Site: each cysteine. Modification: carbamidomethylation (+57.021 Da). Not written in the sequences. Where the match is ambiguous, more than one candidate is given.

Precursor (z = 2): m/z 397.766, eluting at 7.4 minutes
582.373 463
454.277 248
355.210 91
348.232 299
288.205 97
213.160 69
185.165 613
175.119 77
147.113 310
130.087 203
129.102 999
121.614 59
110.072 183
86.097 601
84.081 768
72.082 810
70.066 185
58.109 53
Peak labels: {"imm. V": 72.082, "imm. K-NH3": 84.081, "imm. L/I": 86.097, "imm. H": 110.072, "y1-H2O": 129.102, "y1-NH3": 130.087, "y1": 147.113, "a2": 185.165, "b2": 213.160, "y6 2+": 348.232, "y3": 355.210, "y4": 454.277, "y5": 582.373}
Rank 1: VLKVHAK (0.99)
Chemical formula: C37H67N11O8 | Explained intensity: 92% | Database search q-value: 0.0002 | Precursor neutral mass: 793.517 Da | Order not fixed by the main ion series: H5-A6

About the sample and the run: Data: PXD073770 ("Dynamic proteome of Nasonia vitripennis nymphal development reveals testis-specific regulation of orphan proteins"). The sample derives from Nasonia vitripennis. The proteins were cleaved with trypsin. Data were collected on Q Exactive HF.